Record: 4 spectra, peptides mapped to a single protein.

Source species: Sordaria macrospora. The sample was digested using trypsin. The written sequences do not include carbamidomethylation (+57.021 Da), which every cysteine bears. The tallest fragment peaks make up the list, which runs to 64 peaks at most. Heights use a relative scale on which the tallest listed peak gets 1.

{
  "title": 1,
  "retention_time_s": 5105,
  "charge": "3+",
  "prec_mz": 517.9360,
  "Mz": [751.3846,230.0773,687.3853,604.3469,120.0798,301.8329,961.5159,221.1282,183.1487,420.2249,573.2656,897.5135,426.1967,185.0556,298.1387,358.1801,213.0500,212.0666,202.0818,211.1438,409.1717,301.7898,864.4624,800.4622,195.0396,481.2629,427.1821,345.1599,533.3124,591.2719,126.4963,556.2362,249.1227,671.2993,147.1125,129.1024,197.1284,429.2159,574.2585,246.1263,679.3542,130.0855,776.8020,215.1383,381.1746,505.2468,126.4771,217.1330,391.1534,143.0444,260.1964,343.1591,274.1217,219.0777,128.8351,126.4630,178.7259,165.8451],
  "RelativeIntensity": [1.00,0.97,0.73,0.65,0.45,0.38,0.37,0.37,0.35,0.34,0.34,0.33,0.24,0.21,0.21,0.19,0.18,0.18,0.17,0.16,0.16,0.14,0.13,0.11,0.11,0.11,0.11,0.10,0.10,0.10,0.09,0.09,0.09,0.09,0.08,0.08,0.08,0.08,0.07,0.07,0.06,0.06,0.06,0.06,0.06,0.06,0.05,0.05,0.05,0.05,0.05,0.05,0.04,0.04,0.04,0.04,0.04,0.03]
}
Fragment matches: 147.1125 [y1 +K] | 260.1964 [y2 +I] | 420.2249 [y3 +C] | 533.3124 [y4 +L] | 604.3469 [y5 +A] | 751.3846 [y6 +M(ox)] | 864.4624 [y7 +I] | 961.5159 [y8 +P] | 481.2629 [y8++] | 230.0773 [b2 +DN] | 343.1591 [b3 +I] | 591.2719 [b5 +TF] | 129.1024 [y1-H2O] | 130.0855 [y1-NH3] | 687.3853 [y6-CH4SO] | 800.4622 [y7-CH4SO] | 212.0666 [b2-H2O] | 213.0500 [b2-NH3] | 426.1967 [b4-H2O] | 427.1821 [b4-NH3] | 573.2656 [b5-H2O] | 574.2585 [b5-NH3] | 671.2993 [b6-NH3] | 202.0818 [a2] | 183.1487 [int. PI-CO] | 197.1284 [int. IT-H2O] | 211.1438 [int. PI] | 215.1383 [int. IT] | 219.0777 [int. M(ox)A] | 221.1282 [int. TF-CO] | 246.1263 [int. LC-CO] | 249.1227 [int. TF] | 274.1217 [int. LC] | 345.1599 [int. ALC] | 358.1801 [int. PIM(ox)] | 429.2159 [int. PIM(ox)A] | 505.2468 [int. FPIM(ox)] | 120.0798 [imm. F]
Putative IDs:
1) DNITFPIM(ox)ALCIK (confidence 0.99)

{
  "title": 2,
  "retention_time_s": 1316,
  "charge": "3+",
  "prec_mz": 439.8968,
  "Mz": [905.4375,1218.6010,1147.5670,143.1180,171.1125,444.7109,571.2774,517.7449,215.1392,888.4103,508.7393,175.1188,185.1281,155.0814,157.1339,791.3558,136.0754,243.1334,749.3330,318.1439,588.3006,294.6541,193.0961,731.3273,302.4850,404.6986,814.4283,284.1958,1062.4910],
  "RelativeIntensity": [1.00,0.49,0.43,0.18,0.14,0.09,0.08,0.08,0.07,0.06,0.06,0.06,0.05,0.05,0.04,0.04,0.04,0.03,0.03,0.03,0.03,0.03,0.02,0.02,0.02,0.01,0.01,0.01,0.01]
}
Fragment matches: 175.1188 [y1 +R] | 588.3006 [y4 +PCR] | 294.6541 [y4++] | 404.6986 [y6++ +GY] | 905.4375 [y7 +P] | 517.7449 [y8++ +E] | 1147.5670 [y9 +L] | 1218.6010 [y10 +A] | 171.1125 [b2 +VA] | 284.1958 [b3 +L] | 571.2774 [y4-NH3] | 791.3558 [y6-NH3] | 888.4103 [y7-NH3] | 444.7109 [y7-NH3++] | 508.7393 [y8-H2O++] | 143.1180 [a2] | 155.0814 [int. PG] | 157.1339 [int. AL-CO] | 185.1281 [int. AL] | 215.1392 [int. LE-CO] | 243.1334 [int. LE] | 318.1439 [int. PGY] | 731.3273 [int. PGYPCR] | 136.0754 [imm. Y]
Putative IDs:
1) VALEPGYPCRR (confidence 0.99)

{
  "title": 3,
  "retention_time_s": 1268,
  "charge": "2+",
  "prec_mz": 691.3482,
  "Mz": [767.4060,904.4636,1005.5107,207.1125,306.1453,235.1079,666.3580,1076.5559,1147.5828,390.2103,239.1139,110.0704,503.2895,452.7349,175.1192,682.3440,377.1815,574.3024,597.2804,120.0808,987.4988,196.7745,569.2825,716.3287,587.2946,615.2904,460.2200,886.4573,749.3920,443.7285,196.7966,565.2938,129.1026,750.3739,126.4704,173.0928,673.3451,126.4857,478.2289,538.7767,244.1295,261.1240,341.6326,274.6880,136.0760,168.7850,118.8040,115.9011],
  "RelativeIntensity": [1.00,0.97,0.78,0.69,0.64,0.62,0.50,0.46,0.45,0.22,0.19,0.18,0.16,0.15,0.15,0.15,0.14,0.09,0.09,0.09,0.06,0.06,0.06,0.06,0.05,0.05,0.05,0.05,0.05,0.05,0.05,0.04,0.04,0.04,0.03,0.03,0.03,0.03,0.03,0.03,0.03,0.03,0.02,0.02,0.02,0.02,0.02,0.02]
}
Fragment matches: 175.1192 [y1 +R] | 390.2103 [y3 +SQ] | 503.2895 [y4 +L] | 666.3580 [y5 +Y] | 767.4060 [y6 +T] | 904.4636 [y7 +H] | 452.7349 [y7++] | 1005.5107 [y8 +T] | 1076.5559 [y9 +A] | 538.7767 [y9++] | 1147.5828 [y10 +A] | 574.3024 [y10++] | 235.1079 [b2 +SF] | 306.1453 [b3 +A] | 377.1815 [b4 +A] | 478.2289 [b5 +T] | 615.2904 [b6 +H] | 716.3287 [b7 +T] | 749.3920 [y6-H2O] | 750.3739 [y6-NH3] | 886.4573 [y7-H2O] | 443.7285 [y7-H2O++] | 987.4988 [y8-H2O] | 565.2938 [y10-H2O++] | 460.2200 [b5-H2O] | 597.2804 [b6-H2O] | 207.1125 [a2] | 587.2946 [a6] | 682.3440 [p-H2O++] | 173.0928 [int. AT] | 239.1139 [int. TH] | 244.1295 [int. AAT] | 110.0704 [imm. H] | 120.0808 [imm. F] | 136.0760 [imm. Y]
Putative IDs:
1) SFAATHTYLSQR (confidence 0.99)

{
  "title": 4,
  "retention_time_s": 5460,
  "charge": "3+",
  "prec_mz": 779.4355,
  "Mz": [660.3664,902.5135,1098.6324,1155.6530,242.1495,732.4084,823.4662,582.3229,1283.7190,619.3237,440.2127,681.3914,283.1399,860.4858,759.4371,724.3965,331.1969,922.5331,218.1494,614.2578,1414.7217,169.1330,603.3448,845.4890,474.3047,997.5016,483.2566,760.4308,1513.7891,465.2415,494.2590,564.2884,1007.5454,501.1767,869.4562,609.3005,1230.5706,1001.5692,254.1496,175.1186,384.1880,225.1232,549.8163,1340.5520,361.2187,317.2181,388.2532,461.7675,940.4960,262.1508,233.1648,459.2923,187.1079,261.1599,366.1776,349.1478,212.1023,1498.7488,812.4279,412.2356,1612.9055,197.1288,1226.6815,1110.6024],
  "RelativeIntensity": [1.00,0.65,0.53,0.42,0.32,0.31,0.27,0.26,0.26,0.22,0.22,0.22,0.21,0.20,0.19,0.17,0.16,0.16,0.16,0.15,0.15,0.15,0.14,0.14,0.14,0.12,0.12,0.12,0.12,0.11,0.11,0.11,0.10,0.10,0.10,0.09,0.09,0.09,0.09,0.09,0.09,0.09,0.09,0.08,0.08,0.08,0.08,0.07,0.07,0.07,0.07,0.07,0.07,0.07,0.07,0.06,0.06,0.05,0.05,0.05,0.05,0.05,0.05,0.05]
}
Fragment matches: 218.1494 [y2 +AK] | 317.2181 [y3 +V] | 388.2532 [y4 +A] | 459.2923 [y5 +A] | 619.3237 [y6 +C] | 732.4084 [y7 +L] | 845.4890 [y8 +L] | 902.5135 [y9 +G] | 1001.5692 [y10 +V] | 1098.6324 [y11 +P] | 549.8163 [y11++] | 1155.6530 [y12 +G] | 1226.6815 [y13 +A] | 1283.7190 [y14 +G] | 1612.9055 [y17 +VVM] | 242.1495 [b2 +IQ] | 724.3965 [b7] | 823.4662 [b8 +V] | 922.5331 [b9 +V] | 1110.6024 [b11 +MG] | 225.1232 [b2-NH3] | 169.1330 [int. PV-CO] | 197.1288 [int. PV] | 254.1496 [int. GPV] | 283.1399 [int. QPG] | 384.1880 [int. PGQT] | 483.2566 [int. PGQTV] | 582.3229 [int. PGQTVV]
Putative IDs:
1) IQPGQTVVVMGAGPVGLLCAAVAK (confidence 0.99)
Probable co-eluting peptide: LFSNFPGGLDPANVNHGTPGIFTVGELVSR [z=4] - 175.1186 [y1] | 261.1599 [b2] | 262.1508 [y2] | 361.2187 [y3] | 474.3047 [y4] | 603.3448 [y5] | 609.3005 [b5] | 660.3664 [y6] | 759.4371 [y7] | 860.4858 [y8] | 1007.5454 [y9]

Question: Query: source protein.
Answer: L-arabinitol 4-dehydrogenase (SMACR_01577, A0A8S9A1I1).

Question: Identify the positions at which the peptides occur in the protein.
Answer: VALEPGYPCRR (92-102), IQPGQTVVVMGAGPVGLLCAAVAK (170-193), SFAATHTYLSQR (215-226), DNITFPIMALCIK (280-292).

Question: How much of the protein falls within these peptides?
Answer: They cover 60 of 383 residues (16%).